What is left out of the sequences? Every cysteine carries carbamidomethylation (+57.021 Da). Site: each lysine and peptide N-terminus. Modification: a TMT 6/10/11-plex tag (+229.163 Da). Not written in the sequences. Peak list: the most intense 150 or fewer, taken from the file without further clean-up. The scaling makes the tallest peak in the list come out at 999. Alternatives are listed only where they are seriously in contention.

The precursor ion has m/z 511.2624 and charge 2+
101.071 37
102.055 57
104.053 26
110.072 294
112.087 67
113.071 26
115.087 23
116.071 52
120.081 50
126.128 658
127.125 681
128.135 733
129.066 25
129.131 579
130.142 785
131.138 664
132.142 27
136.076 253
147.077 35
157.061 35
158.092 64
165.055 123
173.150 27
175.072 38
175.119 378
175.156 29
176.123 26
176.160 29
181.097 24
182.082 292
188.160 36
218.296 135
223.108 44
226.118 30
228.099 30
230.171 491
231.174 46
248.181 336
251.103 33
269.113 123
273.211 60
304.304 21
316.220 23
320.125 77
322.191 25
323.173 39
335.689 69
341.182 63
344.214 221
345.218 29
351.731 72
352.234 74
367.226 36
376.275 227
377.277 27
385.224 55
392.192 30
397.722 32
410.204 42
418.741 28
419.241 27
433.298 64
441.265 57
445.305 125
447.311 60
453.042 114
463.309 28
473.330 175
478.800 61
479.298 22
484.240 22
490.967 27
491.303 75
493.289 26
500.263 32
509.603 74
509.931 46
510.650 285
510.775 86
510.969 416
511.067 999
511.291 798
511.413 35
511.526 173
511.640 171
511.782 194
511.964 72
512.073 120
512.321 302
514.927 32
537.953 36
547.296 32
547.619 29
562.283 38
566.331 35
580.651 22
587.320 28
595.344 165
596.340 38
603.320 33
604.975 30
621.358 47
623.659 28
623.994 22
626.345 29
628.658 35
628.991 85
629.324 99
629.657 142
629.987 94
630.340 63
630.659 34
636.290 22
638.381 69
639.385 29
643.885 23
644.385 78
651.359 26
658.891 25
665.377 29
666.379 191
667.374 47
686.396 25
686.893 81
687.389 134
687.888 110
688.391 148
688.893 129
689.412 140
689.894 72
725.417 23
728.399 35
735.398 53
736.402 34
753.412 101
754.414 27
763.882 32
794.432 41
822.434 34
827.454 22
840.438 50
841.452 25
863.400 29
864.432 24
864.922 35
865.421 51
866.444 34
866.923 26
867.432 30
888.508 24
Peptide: NPPGASSY [99%]
Elemental formula: C42[13C]4H69N10[15N]O15 | Theoretical neutral mass: 1020.5079 Da | Matched intensity: 39% | Source protein: Heterogeneous nuclear ribonucleoprotein U-like 1 (Hnrnpul1, D4A962) | Protein's organism: Rattus norvegicus | Cleavage: one end was not made by the enzyme
What each peak is:
182.082,y1
269.113,y2
344.214,b1
441.265,b2
595.344,b4
666.379,b5
753.412,b6
840.438,b7
251.103,y2-H2O
735.398,b6-H2O
822.434,b7-H2O
316.220,a1
638.381,a5
725.417,a6
226.118,int PGA
323.173,int PPGA
410.204,int PPGAS
136.076,Imm-Y
230.171,cleaved tag
126.128,reporter
127.125,reporter
128.135,reporter
129.131,reporter
130.142,reporter
131.138,reporter
132.142,reporter isotope
231.174,cleaved tag isotope
345.218,b1 isotope
639.385,a5 isotope
736.402,b6-H2O isotope
754.414,b6 isotope

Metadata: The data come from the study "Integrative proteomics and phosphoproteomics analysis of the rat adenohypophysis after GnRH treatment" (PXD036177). The biological source of the sample is Rattus norvegicus. The sample: material: adenohypophysis; multiplexed conditions: negative control and GnRH (gonadorelin) treated. The digesting enzyme was trypsin. Recorded with HCD fragmentation (instrument: Q Exactive HF).